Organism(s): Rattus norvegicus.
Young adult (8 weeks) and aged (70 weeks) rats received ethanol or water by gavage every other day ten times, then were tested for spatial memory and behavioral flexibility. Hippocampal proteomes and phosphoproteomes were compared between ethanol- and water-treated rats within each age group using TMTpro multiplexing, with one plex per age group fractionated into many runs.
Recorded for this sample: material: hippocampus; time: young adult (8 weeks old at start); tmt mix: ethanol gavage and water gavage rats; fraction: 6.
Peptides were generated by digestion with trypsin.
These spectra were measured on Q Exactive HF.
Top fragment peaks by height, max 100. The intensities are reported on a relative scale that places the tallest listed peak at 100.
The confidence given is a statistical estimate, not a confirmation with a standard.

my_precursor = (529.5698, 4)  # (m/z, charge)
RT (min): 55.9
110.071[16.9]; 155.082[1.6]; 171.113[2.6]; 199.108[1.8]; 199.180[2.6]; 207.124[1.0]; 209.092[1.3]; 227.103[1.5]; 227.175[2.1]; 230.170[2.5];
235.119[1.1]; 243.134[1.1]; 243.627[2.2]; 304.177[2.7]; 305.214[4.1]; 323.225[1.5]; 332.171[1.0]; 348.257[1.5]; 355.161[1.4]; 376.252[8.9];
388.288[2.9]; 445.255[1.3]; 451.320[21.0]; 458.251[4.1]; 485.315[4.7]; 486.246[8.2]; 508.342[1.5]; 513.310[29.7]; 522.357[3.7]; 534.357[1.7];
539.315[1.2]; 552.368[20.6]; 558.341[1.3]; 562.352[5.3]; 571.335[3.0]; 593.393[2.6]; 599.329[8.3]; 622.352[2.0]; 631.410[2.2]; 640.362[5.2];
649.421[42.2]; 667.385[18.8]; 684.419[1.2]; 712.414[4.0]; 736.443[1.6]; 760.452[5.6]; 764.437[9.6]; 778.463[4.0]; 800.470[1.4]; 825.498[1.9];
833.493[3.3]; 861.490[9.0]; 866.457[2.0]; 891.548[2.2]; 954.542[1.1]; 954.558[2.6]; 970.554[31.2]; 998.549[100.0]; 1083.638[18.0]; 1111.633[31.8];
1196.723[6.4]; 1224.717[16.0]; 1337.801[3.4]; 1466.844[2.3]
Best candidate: [TMTpro]-AHPGPPHIILEPTK[TMTpro] (confidence 99%)
Modified residues: a TMTpro tag on the N-terminus and a TMTpro tag on K14; Protein match: Macrophage colony-stimulating factor 1 receptor (Csf1r, D4ACA7); Location: 242-255; Species: Rattus norvegicus; Measured neutral mass: 2114.250 Da; Residues whose order the peaks leave open: P3-G4
Assigned peaks: 110.071 [imm(H)]; 155.082 [int(PG)]; 171.113 [int(PT-CO)]; 199.108 [int(PT)]; 199.180 [int(II-CO)]; 207.124 [int(HP-CO)]; 209.092 [int(EP-H2O)]; 227.103 [int(EP)]; 227.175 [int(II)]; 235.119 [int(HP)]; 243.134 [int(LE)]; 305.214 [whole tag]; 332.171 [int(PPH)]; 348.257 [a1]; 376.252 [b1]; 445.255 [int(PPHI)]; 451.320 [y1]; 485.315 [a2]; 486.246 [int(PGPPH)]; 513.310 [b2]; 534.357 [y2-H2O]; 552.368 [y2]; 558.341 [int(PPHII)]; 599.329 [int(PGPPHI)]; 631.410 [y3-H2O]; 649.421 [y3]; 667.385 [b4]; 736.443 [a5]; 760.452 [y4-H2O]; 764.437 [b5]; 778.463 [y4]; 833.493 [a6]; 861.490 [b6]; 891.548 [y5]; 970.554 [a7]; 998.549 [b7]; 1083.638 [a8]; 1111.633 [b8]; 1196.723 [a9]; 1224.717 [b9]; 1337.801 [b10]; 1466.844 [b11]